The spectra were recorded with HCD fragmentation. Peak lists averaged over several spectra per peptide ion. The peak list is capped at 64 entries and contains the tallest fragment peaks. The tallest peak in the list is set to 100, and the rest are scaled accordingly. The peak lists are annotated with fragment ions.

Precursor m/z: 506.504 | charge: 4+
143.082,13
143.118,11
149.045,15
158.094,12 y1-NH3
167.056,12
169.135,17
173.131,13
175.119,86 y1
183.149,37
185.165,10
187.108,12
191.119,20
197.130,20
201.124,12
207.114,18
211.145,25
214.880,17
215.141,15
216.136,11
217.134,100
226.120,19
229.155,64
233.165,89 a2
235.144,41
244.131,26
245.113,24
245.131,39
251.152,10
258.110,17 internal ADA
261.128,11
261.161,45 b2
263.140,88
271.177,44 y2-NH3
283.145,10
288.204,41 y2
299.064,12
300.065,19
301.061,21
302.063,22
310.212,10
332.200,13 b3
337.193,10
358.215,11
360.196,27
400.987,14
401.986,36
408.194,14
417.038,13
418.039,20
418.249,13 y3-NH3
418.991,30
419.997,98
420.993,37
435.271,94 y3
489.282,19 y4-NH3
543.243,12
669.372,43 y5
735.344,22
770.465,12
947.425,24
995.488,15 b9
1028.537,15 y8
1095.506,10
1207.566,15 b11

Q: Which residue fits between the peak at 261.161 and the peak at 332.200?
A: Between the peaks lies a gap of 71.039, matching alanine (A), for which the residue mass is 71.037.

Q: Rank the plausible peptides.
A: LFADAFSKDPDFYAFIR
How sure: confident